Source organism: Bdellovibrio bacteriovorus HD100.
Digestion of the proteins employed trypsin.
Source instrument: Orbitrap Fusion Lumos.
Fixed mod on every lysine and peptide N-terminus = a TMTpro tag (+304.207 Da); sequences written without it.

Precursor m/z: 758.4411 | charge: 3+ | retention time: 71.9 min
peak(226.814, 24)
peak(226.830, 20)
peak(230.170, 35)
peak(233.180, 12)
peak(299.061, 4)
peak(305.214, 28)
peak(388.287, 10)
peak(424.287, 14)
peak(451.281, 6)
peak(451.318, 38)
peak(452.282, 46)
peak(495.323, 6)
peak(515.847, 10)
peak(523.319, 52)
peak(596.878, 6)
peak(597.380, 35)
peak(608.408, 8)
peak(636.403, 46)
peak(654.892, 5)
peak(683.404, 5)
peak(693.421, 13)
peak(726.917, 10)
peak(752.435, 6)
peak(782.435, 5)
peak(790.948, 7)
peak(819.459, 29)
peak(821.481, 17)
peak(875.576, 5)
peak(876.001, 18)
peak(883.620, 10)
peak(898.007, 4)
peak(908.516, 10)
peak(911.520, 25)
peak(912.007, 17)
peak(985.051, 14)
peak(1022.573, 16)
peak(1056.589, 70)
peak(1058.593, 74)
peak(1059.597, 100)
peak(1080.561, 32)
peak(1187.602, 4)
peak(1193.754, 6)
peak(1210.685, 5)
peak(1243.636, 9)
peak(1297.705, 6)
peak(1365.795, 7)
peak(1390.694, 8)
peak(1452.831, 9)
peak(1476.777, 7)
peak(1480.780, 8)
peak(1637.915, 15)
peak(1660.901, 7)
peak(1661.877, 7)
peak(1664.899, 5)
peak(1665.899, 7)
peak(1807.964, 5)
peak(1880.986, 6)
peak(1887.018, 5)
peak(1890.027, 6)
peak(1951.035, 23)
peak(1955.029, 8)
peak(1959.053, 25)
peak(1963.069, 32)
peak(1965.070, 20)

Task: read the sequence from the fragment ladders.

In neutral form, the 3+ precursor at m/z 758.4411 has a mass of 2272.301 Da.

y ladder, read from the C-terminal end, beginning with water plus a proton (19.018):
y1 451.318: +432.300 = K(+304.21)
y2 883.620: +432.302 = K(+304.21)
y4 1193.754: +310.134 = a gap (could be F + Y, in either order)
y6 1365.795: +172.041 = a gap (could be D + G, in either order)
y7 1452.831: +87.036 = S
y9 1637.915: +185.084 = a gap (could be A + N, or G + Q, in either order)
Step from the last y ion to MH+: 635.39 = a stretch that the mass alone does not identify

b series, reading in from the N-terminus, initial value a proton (1.007):
b1 452.282: +451.275 = F with the terminal +304.21
b2 523.319: +71.037 = A
b3 636.403: +113.084 = L/I
b4 693.421: +57.018 = G
b5 821.481: +128.060 = Q
b6 908.516: +87.035 = S
b8 1080.561: +172.045 = a gap (could be D + G, in either order)
b9 1243.636: +163.075 = Y
b10 1390.694: +147.058 = F
(MH+ - H2O) less the final b ion: 864.60 = maybe K(+304.21) + K(+304.21)

So far the sequence reads FALGQS<172.045>YFKK, with masses in place of the unread parts. L stands for leucine or isoleucine, which have the same mass.

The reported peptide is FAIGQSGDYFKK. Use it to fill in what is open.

GD weighs 172.048, for the gap of 172.045.
The whole peptide comes to 2272.304 Da, against 2272.301 measured.

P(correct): 99%
Peak annotations: 523.319 is b2; 452.282 is b1; 636.403 is b3; 451.318 is y1; 597.380 is y4^2+; 1080.561 is b8; 819.459 is y9^2+; 305.214 is intact tag; 911.520 is y11^2+; 876.001 is y10^2+; 821.481 is b5; 912.007 is b11^2+; 1637.915 is y9; 424.287 is a1; 693.421 is b4; 883.620 is y2; 908.516 is b6; 726.917 is y7^2+; 515.847 is y3^2+; 1243.636 is b9; 1452.831 is y7; 608.408 is a3; 1390.694 is b10; 1365.795 is y6; 790.948 is y8^2+; 495.323 is a2; 1193.754 is y4; 752.435 is p-18^3+; 654.892 is y5^2+; 683.404 is y6^2+; 782.435 is y8-17^2+